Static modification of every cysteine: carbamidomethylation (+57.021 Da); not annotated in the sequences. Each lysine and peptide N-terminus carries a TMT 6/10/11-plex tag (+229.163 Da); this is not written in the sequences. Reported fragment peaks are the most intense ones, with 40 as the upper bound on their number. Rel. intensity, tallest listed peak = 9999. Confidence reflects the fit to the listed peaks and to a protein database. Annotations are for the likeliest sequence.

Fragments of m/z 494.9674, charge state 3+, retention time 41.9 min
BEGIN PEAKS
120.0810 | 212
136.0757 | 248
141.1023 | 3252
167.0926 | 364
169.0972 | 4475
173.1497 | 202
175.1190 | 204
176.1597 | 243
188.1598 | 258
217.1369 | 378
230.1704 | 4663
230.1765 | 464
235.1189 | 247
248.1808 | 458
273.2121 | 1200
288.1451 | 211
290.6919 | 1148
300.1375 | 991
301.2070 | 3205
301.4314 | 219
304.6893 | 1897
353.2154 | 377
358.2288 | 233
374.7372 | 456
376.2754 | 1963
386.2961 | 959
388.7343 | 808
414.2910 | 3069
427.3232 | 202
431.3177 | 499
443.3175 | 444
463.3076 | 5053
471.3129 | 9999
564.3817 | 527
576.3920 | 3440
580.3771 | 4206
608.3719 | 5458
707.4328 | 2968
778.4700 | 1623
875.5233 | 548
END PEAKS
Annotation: 376.28 [y1+] | 463.31 [y2+] | 576.39 [y3+] | 707.43 [y4+] | 778.47 [y5+] | 875.52 [y6+] | 301.21 [b1+] | 414.29 [b2+] | 471.31 [b3+] | 608.37 [b4+] | 304.69 [b4++] | 353.22 [b5++] | 388.73 [b6++] | 273.21 [a1+] | 386.30 [a2+] | 443.32 [a3+] | 580.38 [a4+] | 141.10 [int PA-CO] | 169.10 [int PA] | 235.12 [int HP] | 300.14 [int PAM] | 230.17 [intact tag]
Peptide call: ALGHPAMLSK (99%)
Modifications: only the fixed ones
Chemical formula: C61[13C]8H117N15[15N]2O16S
Calculated monoisotopic mass: 1481.8794 Da
Error: +0.7 ppm
Matched intensity: 90%
Bond coverage: 9 of 9
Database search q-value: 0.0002
Organism: Mus musculus
Observed mass: 1481.880 Da
Order taken from the database: none

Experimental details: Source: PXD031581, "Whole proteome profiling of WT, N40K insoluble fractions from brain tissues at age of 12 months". The biological source of the sample is Mus musculus. The digesting enzyme was trypsin. Mass spectrometer: Q Exactive HF. Fragmentation method: HCD.